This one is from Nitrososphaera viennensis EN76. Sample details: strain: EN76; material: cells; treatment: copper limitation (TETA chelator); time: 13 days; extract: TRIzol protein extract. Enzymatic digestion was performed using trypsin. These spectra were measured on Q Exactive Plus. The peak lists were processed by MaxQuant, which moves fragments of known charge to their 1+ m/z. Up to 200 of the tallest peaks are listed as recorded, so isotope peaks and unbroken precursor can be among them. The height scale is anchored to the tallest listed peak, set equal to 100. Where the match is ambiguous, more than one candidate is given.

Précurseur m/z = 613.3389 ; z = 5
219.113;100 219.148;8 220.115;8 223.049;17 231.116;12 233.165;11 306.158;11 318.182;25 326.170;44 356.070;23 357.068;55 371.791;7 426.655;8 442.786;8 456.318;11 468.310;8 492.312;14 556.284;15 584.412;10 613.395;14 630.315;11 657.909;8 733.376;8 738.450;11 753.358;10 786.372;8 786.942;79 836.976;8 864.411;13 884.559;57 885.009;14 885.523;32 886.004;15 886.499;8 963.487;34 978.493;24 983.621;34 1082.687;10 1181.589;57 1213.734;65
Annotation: 219.113 (b2) | 220.115 (b2 M+1) | 231.116 (internal MV) | 318.182 (b3) | 326.170 (internal PVE) | 442.786 (y8^2+) | 456.318 (y4) | 492.312 (y9^2+) | 556.284 (internal PVEMV) | 584.412 (y5) | 786.942 (y14^2+) | 884.559 (y8) | 885.009 (y16^2+) | 983.621 (y9) | 1082.687 (y10) | 1181.589 (b11) | 1213.734 (y11)
Match: AFVSFGDKTVELPVEMVMVVGKDKPVIK
Probability: 0.90
Molecular formula: C141H232N32O39S2; Theoretical neutral mass: 3061.6596 Da; Explained intensity: 62%; Backbone bonds with an ion: 11 of 27; Protein's organism: Nitrososphaera viennensis; Order not fixed by the main ion series: A1-F2, S4-E11, P13-V14, E15-V17, G21-D23, P25-K28